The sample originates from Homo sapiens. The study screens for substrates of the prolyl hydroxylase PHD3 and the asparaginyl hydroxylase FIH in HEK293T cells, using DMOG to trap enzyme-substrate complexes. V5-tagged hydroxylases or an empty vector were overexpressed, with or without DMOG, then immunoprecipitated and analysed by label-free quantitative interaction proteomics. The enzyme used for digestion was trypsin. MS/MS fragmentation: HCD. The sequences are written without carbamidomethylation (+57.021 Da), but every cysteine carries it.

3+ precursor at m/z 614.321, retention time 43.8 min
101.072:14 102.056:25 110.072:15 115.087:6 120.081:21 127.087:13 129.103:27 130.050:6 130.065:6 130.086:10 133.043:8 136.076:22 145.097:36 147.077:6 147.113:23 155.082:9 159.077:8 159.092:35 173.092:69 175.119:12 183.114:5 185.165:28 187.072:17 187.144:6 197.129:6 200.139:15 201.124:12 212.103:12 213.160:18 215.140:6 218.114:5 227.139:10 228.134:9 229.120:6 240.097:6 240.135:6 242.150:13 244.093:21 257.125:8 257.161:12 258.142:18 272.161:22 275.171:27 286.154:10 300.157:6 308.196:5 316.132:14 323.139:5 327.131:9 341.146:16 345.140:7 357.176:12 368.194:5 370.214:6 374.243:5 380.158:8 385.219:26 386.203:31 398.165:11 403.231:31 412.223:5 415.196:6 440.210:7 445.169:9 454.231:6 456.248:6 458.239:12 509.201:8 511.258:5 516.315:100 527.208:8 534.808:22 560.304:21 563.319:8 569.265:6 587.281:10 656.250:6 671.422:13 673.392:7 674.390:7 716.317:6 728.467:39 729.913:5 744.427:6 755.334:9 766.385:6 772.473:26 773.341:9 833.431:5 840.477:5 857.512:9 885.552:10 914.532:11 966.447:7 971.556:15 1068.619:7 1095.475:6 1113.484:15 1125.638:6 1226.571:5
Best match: TAVWEEGPGGELVIQQK (confidence 99%)
Formula: C82H129N21O27 | Theoretical neutral mass: 1839.9367 Da | Matched intensity: 69% | Cleavages seen: 15 of 16 | Species: Homo sapiens | Neutral mass: 1839.941 Da | Order not fixed by the main ion series: T1-A2
Ion assignments: {"imm(Q)": 101.072, "imm(E)": 102.056, "y1-18": 129.103, "y1-17": 130.086, "a2": 145.097, "y1": 147.113, "b2-18": 155.082, "internal EG-28": 159.077, "imm(W)": 159.092, "b2": 173.092, "internal LV-28": 185.165, "internal EG": 187.072, "internal GPG": 212.103, "internal LV": 213.160, "internal IQ": 242.150, "internal GGE": 244.093, "internal QQ": 257.125, "y2-18": 257.161, "y2-17": 258.142, "b3": 272.161, "y2": 275.171, "internal VW": 286.154, "internal GEL": 300.157, "y5^2+": 308.196, "internal WE": 316.132, "internal EGPG": 341.146, "internal GGEL": 357.176, "y3-18": 385.219, "y3-17": 386.203, "y3": 403.231, "internal VWE": 415.196, "internal WEE": 445.169, "internal PGGEL": 454.231, "b4": 458.239, "y4": 516.315, "y10^2+": 534.808, "y11^2+": 563.319, "b5-18": 569.265, "b5": 587.281, "b6": 716.317, "y6": 728.467, "b7-18": 755.334, "b7": 773.341, "y7-17": 840.477, "y7": 857.512, "y8": 914.532, "y9": 971.556, "y10": 1068.619, "b11-18": 1095.475, "b11": 1113.484, "y11": 1125.638, "b12": 1226.571}